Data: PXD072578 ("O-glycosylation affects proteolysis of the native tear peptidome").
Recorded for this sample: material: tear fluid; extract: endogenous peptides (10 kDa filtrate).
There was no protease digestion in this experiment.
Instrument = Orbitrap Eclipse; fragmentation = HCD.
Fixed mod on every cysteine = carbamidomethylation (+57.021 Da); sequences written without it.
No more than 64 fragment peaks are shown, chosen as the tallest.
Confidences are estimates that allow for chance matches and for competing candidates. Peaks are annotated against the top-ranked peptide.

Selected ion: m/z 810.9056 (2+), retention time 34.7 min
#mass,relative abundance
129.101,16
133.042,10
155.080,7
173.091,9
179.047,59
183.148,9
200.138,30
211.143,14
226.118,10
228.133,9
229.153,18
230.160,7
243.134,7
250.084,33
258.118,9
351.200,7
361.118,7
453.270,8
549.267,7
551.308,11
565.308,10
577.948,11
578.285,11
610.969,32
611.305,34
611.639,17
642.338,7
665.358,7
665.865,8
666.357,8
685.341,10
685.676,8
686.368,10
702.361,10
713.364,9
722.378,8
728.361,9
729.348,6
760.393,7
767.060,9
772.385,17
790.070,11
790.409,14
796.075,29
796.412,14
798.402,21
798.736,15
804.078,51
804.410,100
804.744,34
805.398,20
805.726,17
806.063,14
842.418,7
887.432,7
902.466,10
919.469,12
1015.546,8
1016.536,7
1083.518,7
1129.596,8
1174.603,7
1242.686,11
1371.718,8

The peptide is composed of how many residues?
A total of 14 residues.

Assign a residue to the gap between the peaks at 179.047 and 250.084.
They sit 71.037 apart, and that matches alanine (A) (residue mass 71.037).

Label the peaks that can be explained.
179.047,y1+
250.084,y2+
702.361,y6+
228.133,b2+
919.469,b8+
1016.536,b9+
1129.596,b10+
565.308,b10++
1242.686,b11+
1371.718,b12+
686.368,b12++
361.118,y3-H2O+
713.364,b6-H2O+
200.138,a2+
453.270,internal PLLE
133.042,imm C(cam)

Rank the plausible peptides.
NLKKCSTSPLLEAC
Conf.: 99%